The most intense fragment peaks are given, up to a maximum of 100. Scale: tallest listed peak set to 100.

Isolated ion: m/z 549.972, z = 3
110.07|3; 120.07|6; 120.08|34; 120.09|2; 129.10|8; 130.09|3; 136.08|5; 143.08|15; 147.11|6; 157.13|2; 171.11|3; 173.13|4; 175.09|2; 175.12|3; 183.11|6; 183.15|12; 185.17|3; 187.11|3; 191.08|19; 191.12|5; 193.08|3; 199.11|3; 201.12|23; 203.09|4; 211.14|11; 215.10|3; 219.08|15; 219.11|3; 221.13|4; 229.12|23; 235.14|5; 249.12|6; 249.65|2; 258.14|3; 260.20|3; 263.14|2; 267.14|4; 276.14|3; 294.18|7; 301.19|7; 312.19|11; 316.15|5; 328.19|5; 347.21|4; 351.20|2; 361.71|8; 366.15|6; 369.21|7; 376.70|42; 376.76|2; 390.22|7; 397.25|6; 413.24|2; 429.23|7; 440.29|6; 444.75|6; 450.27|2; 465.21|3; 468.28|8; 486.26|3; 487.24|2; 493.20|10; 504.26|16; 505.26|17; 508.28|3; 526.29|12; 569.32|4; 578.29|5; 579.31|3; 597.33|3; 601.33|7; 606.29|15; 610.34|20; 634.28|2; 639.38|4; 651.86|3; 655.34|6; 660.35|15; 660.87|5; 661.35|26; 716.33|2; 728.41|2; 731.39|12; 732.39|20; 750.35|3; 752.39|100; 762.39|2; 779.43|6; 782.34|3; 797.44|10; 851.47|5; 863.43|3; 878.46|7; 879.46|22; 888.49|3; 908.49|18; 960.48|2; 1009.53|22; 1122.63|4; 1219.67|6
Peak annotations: 147.11 [y1 +K], 260.20 [y2 +I], 397.25 [y3 +H], 655.34 [y5 +EE], 752.39 [y6 +P], 376.70 [y6^2+], 851.47 [y7 +V], 908.49 [y8 +G], 1009.53 [y9 +T], 505.26 [y9^2+], 1122.63 [y10 +L], 1219.67 [y11 +P], 610.34 [y11^2+], 660.87 [y12^2+ +T], 229.12 [b2 +LD], 328.19 [b3 +V], 429.23 [b4 +T], 526.29 [b5 +P], 639.38 [b6 +L], 797.44 [b8 +TG], 129.10 [y1-18], 130.09 [y1-17], 601.33 [y11-18^2+], 651.86 [y12-18^2+], 508.28 [b5-18], 779.43 [b8-18], 201.12 [a2], 171.11 [internal TP-28], 183.15 [internal PL-28], 187.11 [internal DV-28], 199.11 [internal TP], 211.14 [internal PL], 215.10 [internal DV], 258.14 [internal TGV], 294.18 [internal TPL-18], 312.19 [internal TPL], 316.15 [internal DVT], 369.21 [internal PLTG], 468.28 [internal PLTGV], 493.20 [internal PEEH], 606.29 [internal PEEHI], 110.07 [imm(H)]
Proposed peptide: LDVTPLTGVPEEHIK
Posterior probability: 99%
Alternatives: none
Mods: none
Calculated monoisotopic mass: 1646.8879 Da
Intensity explained: 56%
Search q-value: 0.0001
Taxon: Rattus norvegicus
Measured neutral mass: 1646.894 Da

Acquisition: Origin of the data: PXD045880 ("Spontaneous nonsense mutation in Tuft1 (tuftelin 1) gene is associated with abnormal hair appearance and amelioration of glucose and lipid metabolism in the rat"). organism=Rattus norvegicus. The digestion used trypsin. The instrument in this experiment was Orbitrap Exploris 480; ions were fragmented by HCD.